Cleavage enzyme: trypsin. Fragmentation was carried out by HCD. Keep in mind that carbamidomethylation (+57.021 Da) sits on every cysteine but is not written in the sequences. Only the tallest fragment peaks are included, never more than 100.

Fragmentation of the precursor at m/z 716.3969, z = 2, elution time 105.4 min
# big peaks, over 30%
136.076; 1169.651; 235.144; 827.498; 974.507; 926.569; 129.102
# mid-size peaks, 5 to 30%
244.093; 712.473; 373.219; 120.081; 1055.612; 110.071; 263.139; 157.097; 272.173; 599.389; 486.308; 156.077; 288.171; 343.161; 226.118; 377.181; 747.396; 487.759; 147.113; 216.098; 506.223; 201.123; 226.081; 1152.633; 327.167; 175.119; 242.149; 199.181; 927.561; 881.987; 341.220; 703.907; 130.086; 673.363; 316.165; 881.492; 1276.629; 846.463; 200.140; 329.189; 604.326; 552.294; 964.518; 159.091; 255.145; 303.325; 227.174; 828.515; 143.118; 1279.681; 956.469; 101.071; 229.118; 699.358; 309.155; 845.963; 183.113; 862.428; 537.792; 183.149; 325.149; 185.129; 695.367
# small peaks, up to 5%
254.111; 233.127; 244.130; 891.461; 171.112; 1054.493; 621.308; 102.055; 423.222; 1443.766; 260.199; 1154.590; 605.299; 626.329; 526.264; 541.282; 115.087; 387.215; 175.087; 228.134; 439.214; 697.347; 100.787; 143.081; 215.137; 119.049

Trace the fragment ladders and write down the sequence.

Precursor (2+) at m/z 716.3969: neutral mass 1430.779 Da.

y ladder, read from the C-terminal end, beginning with water plus a proton (19.018):
y1 175.119: +156.101 = R
y2 272.173: +97.054 = P
y3 373.219: +101.046 = T
y4 486.308: +113.089 = L/I
y5 599.389: +113.081 = L/I
y6 712.473: +113.084 = L/I
y7 827.498: +115.025 = D
y8 926.569: +99.071 = V
y9 1055.612: +129.043 = E
y10 1169.651: +114.039 = N
Step from the last y ion to MH+: 262.14 = a gap, perhaps V + Y

b-ion series, N-terminus onward, starting at 1.007 (a proton):
b2 263.139: +262.132 = a gap, perhaps V + Y
b3 377.181: +114.042 = N
b4 506.223: +129.042 = E
b5 605.299: +99.076 = V

That gives <gap 262.132>NEVDLLLTPR; these steps do not settle the rest. L stands for leucine or isoleucine, which have the same mass.

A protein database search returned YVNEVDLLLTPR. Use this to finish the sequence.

- YV: calculated 262.132, observed 262.132
Its calculated mass is 1430.777 Da, and the precursor gives 1430.779.

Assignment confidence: 0.99
Peak identities: 136.076 = immonium Y; 1169.651 = y10; 235.144 = a2; 827.498 = y7; 926.569 = y8; 244.093 = NE internal; 712.473 = y6; 373.219 = y3; 1055.612 = y9; 263.139 = b2; 272.173 = y2; 599.389 = y5; 486.308 = y4; 343.161 = VNE internal; 377.181 = b3; 216.098 = NE-CO internal; 506.223 = b4; 201.123 = EV-CO internal; 226.081 = NE-H2O internal; 1152.633 = y10-NH3; 175.119 = y1; 199.181 = LL-CO internal; 255.145 = y2-NH3; 227.174 = LL internal; 229.118 = EV internal; 325.149 = VNE-H2O internal; 102.055 = immonium E; 605.299 = b5